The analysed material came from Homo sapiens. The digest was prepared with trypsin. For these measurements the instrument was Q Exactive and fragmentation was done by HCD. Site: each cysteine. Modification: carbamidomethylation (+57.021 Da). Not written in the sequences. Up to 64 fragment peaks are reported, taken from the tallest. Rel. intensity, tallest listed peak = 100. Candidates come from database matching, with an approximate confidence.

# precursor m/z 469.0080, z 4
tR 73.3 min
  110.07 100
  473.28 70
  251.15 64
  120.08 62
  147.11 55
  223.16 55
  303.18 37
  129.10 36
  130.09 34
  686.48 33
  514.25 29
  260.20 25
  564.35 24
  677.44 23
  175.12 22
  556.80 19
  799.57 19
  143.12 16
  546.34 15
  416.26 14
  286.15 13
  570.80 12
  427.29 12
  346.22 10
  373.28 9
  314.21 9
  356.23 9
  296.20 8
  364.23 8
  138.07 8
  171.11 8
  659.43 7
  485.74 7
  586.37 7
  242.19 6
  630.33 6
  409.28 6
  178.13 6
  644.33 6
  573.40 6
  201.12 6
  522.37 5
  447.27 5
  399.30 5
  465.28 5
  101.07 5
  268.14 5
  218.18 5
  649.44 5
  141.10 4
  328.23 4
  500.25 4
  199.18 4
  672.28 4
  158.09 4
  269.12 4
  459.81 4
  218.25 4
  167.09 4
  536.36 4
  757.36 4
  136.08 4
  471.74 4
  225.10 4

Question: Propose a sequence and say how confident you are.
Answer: K[GG]LFNESHGIFLGLQR (0.99)

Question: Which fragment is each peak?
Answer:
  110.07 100 [imm H]
  473.28 70 [y4]
  251.15 64 [n/a]
  120.08 62 [imm F]
  147.11 55 [n/a]
  223.16 55 [n/a]
  303.18 37 [y2]
  129.10 36 [n/a]
  130.09 34 [n/a]
  686.48 33 [n/a]
  514.25 29 [b8++]
  260.20 25 [n/a]
  564.35 24 [n/a]
  677.44 23 [n/a]
  175.12 22 [y1]
  556.80 19 [n/a]
  799.57 19 [n/a]
  143.12 16 [n/a]
  546.34 15 [n/a]
  416.26 14 [y3]
  286.15 13 [y2-NH3]
  570.80 12 [b9++]
  427.29 12 [n/a]
  346.22 10 [n/a]
  373.28 9 [n/a]
  314.21 9 [n/a]
  356.23 9 [b2]
  296.20 8 [n/a]
  364.23 8 [n/a]
  138.07 8 [n/a]
  171.11 8 [n/a]
  659.43 7 [n/a]
  485.74 7 [b7++]
  586.37 7 [y5]
  242.19 6 [n/a]
  630.33 6 [n/a]
  409.28 6 [n/a]
  178.13 6 [n/a]
  644.33 6 [b10++]
  573.40 6 [n/a]
  201.12 6 [n/a]
  522.37 5 [n/a]
  447.27 5 [n/a]
  399.30 5 [n/a]
  465.28 5 [n/a]
  101.07 5 [imm Q]
  268.14 5 [n/a]
  218.18 5 [n/a]
  649.44 5 [n/a]
  141.10 4 [n/a]
  328.23 4 [a2]
  500.25 4 [n/a]
  199.18 4 [n/a]
  672.28 4 [n/a]
  158.09 4 [y1-NH3]
  269.12 4 [n/a]
  459.81 4 [n/a]
  218.25 4 [n/a]
  167.09 4 [n/a]
  536.36 4 [n/a]
  757.36 4 [n/a]
  136.08 4 [n/a]
  471.74 4 [n/a]
  225.10 4 [n/a]
Likely also present: HLLTVLLK [z=2] - y1 147.11, b2 251.15, y2 260.20, b3 364.23, y3 373.28, b4 465.28, b5 564.35, y5 573.40, b6 677.44, y6 686.48, y7 799.57